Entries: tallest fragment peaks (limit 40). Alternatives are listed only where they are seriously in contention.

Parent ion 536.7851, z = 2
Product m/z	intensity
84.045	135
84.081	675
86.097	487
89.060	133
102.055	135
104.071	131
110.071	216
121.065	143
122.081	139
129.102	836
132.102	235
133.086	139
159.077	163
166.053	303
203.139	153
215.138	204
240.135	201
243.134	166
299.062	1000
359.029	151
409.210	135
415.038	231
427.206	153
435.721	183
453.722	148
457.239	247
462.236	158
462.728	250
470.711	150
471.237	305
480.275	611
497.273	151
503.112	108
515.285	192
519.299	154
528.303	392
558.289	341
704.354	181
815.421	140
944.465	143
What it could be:
1. KEKEPGNSAL - 0.99
Modified residues: none | Elemental formula: C45H77N13O17 | Calculated mass: 1071.5560 Da | Intensity explained: 40% | Bond coverage: 5 of 9 | Species: Homo sapiens | Order taken from the database: K3-E4, P5-S8
Marked peaks: 84.045 imm(E-H2O); 84.081 imm(K-NH3); 86.097 imm(L/I); 102.055 imm(E); 132.102 y1; 203.139 y2; 240.135 b2-H2O; 427.206 b8-NH3^2; 435.721 b8^2; 462.236 b9-H2O^2; 462.728 b9-NH3^2; 471.237 b9^2; 497.273 b4-H2O; 515.285 b4; 558.289 y6; 815.421 y8; 944.465 y9

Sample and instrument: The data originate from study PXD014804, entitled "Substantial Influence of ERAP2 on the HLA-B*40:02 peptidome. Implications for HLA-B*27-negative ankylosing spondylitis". Species of origin: Homo sapiens. Sample conditions: strain: HMy2.C1R transfected with HLA-B*40:02; material: B lymphoblastoid cells; extract: HLA class I-bound peptides (W6/32 immunoaffinity, acid elution). The analysis was done without digesting the sample with a protease. The peptide ions were fragmented by HCD; the mass spectrometer was Q Exactive.